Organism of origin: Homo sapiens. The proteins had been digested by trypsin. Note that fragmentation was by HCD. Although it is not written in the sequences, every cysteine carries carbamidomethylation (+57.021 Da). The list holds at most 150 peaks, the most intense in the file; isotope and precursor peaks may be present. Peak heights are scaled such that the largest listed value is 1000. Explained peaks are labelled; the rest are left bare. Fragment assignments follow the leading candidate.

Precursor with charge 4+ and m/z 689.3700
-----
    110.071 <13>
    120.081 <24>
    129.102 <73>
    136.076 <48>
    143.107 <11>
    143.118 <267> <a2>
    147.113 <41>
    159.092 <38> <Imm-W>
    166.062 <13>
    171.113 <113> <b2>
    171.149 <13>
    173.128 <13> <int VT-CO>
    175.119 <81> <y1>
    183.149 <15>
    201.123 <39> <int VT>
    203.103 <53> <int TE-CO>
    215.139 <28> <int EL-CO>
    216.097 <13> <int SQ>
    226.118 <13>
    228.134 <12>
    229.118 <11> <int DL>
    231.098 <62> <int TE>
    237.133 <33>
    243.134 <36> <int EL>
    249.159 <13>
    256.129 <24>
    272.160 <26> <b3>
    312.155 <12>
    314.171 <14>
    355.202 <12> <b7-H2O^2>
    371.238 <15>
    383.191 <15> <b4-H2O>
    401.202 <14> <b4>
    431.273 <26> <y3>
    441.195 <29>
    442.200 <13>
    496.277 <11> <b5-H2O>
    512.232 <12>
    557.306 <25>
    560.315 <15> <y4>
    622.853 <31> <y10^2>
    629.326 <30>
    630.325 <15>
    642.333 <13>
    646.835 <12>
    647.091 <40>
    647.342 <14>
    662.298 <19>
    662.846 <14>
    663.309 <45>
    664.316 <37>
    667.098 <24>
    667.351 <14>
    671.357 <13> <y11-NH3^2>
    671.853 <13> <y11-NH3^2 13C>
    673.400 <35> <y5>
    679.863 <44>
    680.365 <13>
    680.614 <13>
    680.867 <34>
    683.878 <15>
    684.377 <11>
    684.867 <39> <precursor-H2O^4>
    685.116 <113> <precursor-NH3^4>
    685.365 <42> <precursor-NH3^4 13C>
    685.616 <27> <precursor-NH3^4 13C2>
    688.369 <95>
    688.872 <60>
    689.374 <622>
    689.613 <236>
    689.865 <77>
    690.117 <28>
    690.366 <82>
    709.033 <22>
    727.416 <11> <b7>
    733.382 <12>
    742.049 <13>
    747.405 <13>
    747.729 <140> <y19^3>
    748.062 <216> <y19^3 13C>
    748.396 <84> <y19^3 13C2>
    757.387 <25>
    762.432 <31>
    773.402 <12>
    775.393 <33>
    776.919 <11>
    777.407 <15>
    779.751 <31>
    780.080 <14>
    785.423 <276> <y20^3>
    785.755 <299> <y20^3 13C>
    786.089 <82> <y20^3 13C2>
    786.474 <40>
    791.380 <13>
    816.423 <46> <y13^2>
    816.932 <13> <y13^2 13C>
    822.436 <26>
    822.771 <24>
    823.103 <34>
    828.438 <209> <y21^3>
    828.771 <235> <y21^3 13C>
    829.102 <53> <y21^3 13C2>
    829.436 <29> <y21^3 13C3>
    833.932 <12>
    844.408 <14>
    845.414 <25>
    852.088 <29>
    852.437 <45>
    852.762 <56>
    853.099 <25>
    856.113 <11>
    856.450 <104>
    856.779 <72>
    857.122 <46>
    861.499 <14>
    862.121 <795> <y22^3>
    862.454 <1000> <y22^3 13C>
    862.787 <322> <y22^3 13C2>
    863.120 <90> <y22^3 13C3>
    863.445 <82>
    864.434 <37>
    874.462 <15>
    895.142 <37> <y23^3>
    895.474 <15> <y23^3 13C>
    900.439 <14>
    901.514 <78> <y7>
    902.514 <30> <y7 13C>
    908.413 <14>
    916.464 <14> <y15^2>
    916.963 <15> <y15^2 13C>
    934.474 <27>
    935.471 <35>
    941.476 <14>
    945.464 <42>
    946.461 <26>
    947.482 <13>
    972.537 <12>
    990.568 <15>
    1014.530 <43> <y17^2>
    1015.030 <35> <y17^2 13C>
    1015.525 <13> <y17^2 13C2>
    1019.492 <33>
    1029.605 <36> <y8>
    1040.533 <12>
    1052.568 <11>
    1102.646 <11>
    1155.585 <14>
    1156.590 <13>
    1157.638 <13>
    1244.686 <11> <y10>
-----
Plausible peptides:
- AVTELGRPVAESWNSQKDLLEQKR (0.99)
Modifications: none; Chemical formula: C119H196N36O39; Calculated monoisotopic mass: 2753.4460 Da; Precursor mass error: +1.8 ppm; Intensity explained: 62%; Protein: HLA class II histocompatibility antigen, DR beta 3 chain (HLA-DRB3, P79483); Species: Homo sapiens; Precursor neutral mass: 2753.451 Da